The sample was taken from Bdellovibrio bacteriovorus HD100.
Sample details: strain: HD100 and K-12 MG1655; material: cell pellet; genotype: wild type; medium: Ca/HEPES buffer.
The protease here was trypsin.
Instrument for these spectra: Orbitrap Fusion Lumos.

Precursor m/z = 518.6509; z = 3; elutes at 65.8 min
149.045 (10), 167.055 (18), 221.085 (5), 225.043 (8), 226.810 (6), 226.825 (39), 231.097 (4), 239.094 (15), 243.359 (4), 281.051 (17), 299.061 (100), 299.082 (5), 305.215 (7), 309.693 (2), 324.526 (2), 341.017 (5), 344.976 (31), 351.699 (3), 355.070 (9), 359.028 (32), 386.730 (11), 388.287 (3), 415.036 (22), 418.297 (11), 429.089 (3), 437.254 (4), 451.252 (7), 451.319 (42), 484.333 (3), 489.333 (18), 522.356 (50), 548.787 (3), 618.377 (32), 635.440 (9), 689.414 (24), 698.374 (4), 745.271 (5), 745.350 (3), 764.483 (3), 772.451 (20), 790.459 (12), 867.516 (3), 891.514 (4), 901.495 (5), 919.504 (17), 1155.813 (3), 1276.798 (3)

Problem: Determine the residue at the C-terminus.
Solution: Lysine, K.

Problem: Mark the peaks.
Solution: [(522.356, "y2"), (451.319, "y1"), (618.377, "b3"), (689.414, "b4"), (772.451, "b5-H2O"), (489.333, "b2"), (919.504, "b6"), (790.459, "b5"), (418.297, "b1"), (635.440, "y3"), (305.215, "tag ion"), (901.495, "b6-H2O"), (891.514, "a6"), (764.483, "y4")]

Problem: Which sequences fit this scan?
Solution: [+304.2071]-LAEATELAK[+304.2071] - confident, 99%

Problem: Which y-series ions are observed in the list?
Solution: y1, y2, y3 and y4.

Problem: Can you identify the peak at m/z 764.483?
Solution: That peak, m/z 764.483, is y4: the last 4 residues (ELAK), charge 1+.

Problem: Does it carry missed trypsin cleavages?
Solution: Missed sites: 0.

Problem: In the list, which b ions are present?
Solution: b1, b2, b3, b4, b5 and b6.